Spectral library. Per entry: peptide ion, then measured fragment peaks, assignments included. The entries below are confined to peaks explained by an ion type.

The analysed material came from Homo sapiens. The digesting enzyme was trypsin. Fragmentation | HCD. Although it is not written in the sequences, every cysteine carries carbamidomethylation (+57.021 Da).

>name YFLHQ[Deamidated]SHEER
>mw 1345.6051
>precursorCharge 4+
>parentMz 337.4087
m/z  Int.  Annotation
102.055  6  Imm-E
110.072  44  Imm-H
120.081  68  Imm-F
136.076  100  Imm-Y
175.119  11  y1
217.082  6  int. Q[Deamidated]S
223.154  2  int. LH-CO
225.098  2  int. SH
233.165  20  int. FL-CO
239.113  5  int. HQ[Deamidated]-CO
251.150  9  int. LH
261.160  2  int. FL
267.109  12  int. HQ[Deamidated]
283.144  2  a2
285.635  5  y4 2+
304.162  13  y2
308.470  23  y7 3+
329.150  2  y5 2+
346.165  9  y8 3+
354.140  2  int. HQ[Deamidated]S
384.669  8  y6-H2O 2+
393.672  4  y6 2+
433.205  17  y3
462.202  35  y7 2+
518.740  7  y8 2+
570.262  5  y4
657.296  20  y5
786.337  16  y6
Posterior probability: 0.99

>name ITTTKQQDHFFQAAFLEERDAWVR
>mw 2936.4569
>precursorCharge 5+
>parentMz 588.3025
m/z  Int.  Annotation
110.072  8  Imm-H
120.082  76  Imm-F
158.093  5  y1-NH3
175.120  34  y1
187.145  18  a2
215.140  17  b2
257.163  6  y2-NH3
274.189  6  y2
276.136  6  int. FQ
401.725  15  y6 2+
460.269  7  y3
466.245  49  y7 2+
521.760  10  y8-H2O 2+
527.270  6  b9 2+
530.765  45  y8 2+
531.306  34  y4
600.806  6  b10 2+
601.310  7  b10 2+ iso1
646.335  11  y5
652.332  6  y10-NH3 2+
660.842  100  y10 2+
674.342  9  b11 2+
696.361  33  y11 2+
731.879  25  y12 2+
738.370  18  b12 2+
773.890  10  b13 2+
774.391  11  b13 2+ iso1
787.401  12  y13-NH3 2+
795.911  9  y13 2+
796.408  11  y13 2+ iso1
869.443  17  y14 2+
942.980  9  y15 2+
1043.495  8  y8-NH3
Posterior probability: 0.99